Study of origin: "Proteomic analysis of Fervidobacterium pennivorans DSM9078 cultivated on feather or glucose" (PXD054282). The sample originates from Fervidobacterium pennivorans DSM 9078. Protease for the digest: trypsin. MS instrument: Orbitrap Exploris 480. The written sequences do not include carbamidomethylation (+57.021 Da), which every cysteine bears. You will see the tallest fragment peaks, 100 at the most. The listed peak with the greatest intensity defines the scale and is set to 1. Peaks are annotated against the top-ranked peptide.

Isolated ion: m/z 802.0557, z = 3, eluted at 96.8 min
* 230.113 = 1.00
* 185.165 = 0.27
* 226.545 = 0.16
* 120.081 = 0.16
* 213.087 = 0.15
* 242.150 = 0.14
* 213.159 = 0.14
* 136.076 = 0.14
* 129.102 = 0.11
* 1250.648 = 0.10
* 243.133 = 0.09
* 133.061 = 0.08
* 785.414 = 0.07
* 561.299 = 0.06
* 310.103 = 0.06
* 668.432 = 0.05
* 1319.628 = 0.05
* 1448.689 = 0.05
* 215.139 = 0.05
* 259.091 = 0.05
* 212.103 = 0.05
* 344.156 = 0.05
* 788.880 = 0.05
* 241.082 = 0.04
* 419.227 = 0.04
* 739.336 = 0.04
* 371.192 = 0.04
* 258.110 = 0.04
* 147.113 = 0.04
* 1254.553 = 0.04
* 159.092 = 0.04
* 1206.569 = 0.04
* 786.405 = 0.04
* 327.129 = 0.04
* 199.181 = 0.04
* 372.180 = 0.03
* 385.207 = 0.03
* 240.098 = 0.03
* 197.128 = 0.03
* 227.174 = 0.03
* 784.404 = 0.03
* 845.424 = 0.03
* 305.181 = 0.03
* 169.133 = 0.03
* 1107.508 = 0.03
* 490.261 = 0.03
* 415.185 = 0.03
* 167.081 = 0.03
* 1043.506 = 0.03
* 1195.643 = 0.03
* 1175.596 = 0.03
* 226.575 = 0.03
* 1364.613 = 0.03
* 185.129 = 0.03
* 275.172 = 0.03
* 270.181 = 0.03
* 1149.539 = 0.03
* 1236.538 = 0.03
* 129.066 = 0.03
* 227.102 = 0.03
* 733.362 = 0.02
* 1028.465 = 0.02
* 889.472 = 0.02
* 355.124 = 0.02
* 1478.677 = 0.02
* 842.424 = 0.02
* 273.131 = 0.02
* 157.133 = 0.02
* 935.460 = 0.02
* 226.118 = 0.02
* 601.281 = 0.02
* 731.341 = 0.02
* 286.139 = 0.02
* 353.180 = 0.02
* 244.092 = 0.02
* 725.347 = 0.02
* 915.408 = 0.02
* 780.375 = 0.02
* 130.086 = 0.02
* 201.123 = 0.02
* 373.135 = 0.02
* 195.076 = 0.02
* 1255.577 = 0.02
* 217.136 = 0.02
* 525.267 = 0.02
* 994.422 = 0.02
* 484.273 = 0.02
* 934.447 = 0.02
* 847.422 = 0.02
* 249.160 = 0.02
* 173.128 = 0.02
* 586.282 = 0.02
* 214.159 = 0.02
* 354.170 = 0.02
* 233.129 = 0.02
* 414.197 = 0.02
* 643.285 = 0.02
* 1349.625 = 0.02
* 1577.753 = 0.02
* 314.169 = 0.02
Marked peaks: y1 133.061; y2 230.113; y3 344.156; y19(3+) 731.341; b2 213.159; b3 270.181; b4 385.207; b6 643.285; b9 915.408; b10 1043.506; b11 1206.569; b12 1319.628; b13 1448.689; b14(2+) 788.880; b15(2+) 845.424; y2-18 212.103; y2-17 213.087; y3-17 327.129; b14-17(2+) 780.375; a2 185.165; LL-28 internal 199.181; LE-28 internal 215.139; LL internal 227.174; EQ-18 internal 240.098; EE-18 internal 241.082; QL internal 242.150; LE internal 243.133; EN internal 244.092; EQ internal 258.110; EE internal 259.091; LGD internal 286.139; LEQ-18 internal 353.180; EEN-18 internal 355.124; LEQ internal 371.192; EEN internal 373.135; LGDE internal 415.185; LEQL internal 484.273; imm. Y 136.076
Possible sequences:
1. VLGDEESANKYLEQLLEENPN (confidence 0.99)
Modified residues: none
Theoretical neutral mass: 2403.1442 Da
Bond coverage: 14 of 20
Organism: Fervidobacterium pennivorans
Neutral mass: 2403.145 Da
Peptide ends: one end was not made by the enzyme